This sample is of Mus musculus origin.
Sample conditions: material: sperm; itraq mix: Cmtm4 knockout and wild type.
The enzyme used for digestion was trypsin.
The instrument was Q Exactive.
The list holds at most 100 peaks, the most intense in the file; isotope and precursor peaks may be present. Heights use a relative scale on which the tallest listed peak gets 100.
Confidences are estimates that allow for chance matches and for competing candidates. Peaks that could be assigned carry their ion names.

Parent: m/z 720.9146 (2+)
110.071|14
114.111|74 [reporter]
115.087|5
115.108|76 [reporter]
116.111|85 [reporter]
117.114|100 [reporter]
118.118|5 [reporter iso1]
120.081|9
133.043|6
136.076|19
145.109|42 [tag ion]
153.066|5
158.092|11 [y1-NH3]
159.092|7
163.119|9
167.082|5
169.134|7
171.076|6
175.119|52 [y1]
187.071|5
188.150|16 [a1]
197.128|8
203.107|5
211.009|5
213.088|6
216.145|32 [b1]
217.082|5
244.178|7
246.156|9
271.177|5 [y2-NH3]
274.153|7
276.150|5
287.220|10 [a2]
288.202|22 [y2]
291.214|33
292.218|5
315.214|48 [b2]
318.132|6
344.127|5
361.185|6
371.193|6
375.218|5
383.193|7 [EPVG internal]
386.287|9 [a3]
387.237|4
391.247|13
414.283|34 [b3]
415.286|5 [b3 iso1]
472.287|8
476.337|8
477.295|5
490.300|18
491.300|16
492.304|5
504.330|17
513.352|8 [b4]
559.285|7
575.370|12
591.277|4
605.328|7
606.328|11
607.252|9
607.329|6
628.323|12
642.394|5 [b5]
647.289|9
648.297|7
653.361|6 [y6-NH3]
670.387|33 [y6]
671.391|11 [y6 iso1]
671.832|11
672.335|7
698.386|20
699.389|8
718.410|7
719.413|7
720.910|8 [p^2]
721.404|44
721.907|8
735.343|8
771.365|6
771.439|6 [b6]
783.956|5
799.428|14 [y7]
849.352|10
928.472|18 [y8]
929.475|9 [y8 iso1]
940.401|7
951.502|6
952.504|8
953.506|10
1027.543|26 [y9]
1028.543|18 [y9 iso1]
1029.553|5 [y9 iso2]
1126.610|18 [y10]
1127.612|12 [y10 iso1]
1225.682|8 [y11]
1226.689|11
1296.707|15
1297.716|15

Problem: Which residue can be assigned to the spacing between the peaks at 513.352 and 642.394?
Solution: Peak-to-peak difference 129.042; matches glutamate (E), residue mass 129.043.

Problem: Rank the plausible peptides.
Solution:
- (itraq4)-AVVVEEPVGELR, almost certain

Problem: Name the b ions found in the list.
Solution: b1, b2, b3, b4, b5 and b6.

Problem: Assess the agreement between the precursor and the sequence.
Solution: By calculation the m/z is 720.9126, which means an error of +2.8 ppm.